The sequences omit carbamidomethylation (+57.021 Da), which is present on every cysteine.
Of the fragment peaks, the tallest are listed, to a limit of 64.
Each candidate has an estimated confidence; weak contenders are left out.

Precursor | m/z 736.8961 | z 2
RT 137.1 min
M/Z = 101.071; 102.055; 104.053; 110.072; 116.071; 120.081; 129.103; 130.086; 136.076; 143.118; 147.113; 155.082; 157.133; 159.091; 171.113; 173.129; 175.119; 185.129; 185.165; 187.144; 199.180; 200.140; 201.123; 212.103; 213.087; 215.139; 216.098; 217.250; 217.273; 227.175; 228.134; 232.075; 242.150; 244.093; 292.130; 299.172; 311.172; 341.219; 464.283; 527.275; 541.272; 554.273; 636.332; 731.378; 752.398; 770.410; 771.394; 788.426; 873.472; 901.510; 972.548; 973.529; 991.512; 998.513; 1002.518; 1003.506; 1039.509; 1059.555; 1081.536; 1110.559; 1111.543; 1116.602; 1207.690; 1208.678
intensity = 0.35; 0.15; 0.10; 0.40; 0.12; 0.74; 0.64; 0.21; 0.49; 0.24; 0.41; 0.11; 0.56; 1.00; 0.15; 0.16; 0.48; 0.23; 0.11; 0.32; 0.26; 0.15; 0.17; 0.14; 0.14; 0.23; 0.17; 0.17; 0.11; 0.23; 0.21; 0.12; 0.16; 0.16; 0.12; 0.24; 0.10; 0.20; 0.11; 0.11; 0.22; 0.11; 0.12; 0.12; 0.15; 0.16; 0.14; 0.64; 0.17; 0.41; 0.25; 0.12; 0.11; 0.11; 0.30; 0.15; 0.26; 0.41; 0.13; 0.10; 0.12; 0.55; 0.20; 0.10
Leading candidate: GLWGSALGNTEVIR [0.90]
Modified residues: none
Calculated mass: 1471.7783 Da
Share of listed intensity explained: 30%
Bond coverage: 6 of 13
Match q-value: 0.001
Organism: Homo sapiens
Measured neutral mass: 1471.778 Da
Residues the ladder does not order: G1-L2, G4-S5, G8-I13
Annotation: imm. E = 102.055; a(2) = 143.118; imm. W = 159.091; b(2) = 171.113; y(1) = 175.119; GSA internal = 216.098; ALG internal = 242.150; b(6)-H2O = 554.273; y(7)-H2O = 770.410; y(7)-NH3 = 771.394; y(7) = 788.426; y(8) = 901.510; y(9) = 972.548; y(11) = 1116.602

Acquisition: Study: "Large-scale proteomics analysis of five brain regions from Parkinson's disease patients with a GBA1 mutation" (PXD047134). Organism: Homo sapiens. Conditions of this sample: material: brain tissue; clinical group: idiopathic Parkinson's disease. Peptides were generated by digestion with trypsin. Acquisition: HCD on Q Exactive HF.